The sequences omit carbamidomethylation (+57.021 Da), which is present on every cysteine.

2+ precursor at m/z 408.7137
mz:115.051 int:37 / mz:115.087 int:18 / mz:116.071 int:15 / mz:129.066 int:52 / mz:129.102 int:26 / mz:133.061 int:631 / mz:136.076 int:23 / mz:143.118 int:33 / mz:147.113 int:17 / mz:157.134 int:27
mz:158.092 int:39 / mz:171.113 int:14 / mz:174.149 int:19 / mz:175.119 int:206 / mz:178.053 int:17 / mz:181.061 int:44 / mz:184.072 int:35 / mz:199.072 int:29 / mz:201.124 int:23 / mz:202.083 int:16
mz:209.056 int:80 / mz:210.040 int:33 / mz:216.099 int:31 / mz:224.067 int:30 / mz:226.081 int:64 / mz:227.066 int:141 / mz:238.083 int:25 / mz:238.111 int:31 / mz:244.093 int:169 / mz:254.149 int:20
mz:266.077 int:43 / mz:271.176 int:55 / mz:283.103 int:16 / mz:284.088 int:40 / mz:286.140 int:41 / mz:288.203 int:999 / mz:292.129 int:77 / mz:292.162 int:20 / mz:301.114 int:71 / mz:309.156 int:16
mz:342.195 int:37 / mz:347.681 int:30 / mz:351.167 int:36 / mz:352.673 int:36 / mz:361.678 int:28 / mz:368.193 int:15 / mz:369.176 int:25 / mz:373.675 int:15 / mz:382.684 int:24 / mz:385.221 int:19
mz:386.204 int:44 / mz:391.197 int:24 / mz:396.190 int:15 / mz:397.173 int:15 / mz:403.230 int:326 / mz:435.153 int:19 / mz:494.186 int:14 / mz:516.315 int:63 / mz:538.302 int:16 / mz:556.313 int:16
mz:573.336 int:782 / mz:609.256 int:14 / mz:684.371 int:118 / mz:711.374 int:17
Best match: DQGIDIR
How sure: tentative, 50%
Other contenders: DQGLDIR (tentative, 50%)
Leucine and isoleucine cannot be told apart here.
Peaks accounted for (first sequence):
175.119 y1+ +R
288.203 y2+ +I
403.230 y3+ +D
516.315 y4+ +I
573.336 y5+ +G
244.093 b2+ +DQ
301.114 b3+ +G
158.092 y1-NH3+
271.176 y2-NH3+
385.221 y3-H2O+
386.204 y3-NH3+
556.313 y5-NH3+
684.371 y6-NH3+
342.195 y6-H2O++
226.081 b2-H2O+
227.066 b2-NH3+
283.103 b3-H2O+
284.088 b3-NH3+
396.190 b4-H2O+
397.173 b4-NH3+
216.099 a2+
143.118 int. GI-CO
171.113 int. GI
286.140 int. GID

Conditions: Digestion enzyme: trypsin. Instrument = Q Exactive; fragmentation = HCD.